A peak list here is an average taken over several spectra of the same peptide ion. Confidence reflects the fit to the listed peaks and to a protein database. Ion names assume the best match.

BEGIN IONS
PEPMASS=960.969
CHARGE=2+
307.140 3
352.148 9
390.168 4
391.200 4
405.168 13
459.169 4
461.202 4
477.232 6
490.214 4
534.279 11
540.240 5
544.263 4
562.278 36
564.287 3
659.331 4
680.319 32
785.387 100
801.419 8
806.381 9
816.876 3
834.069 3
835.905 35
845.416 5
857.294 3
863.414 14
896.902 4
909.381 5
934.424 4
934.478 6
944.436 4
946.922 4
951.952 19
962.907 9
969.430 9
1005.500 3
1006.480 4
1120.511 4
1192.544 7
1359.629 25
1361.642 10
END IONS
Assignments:
352.148: b3
477.232: y5
534.279: a5
544.263: b5-18
562.278: b5
659.331: b6
680.319: y15^2
785.387: y17^2
801.419: b8
835.905: y18^2
845.416: y9-18
863.414: y9
934.424: y10
951.952: prec-18^2
1005.500: y11
1120.511: y12
1359.629: y15
Best candidate: SYTPLPAADAASAEVSGTGR
Confidence: 0.90
Lower-ranked matches: none
Modifications: none; Theoretical neutral mass: 1919.9225 Da; Order not shown by the fragments: S1-Y2, P4-L5, S12-V15, S16-R20

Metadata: Sample species: Zea mays. Peptides were fragmented with CID.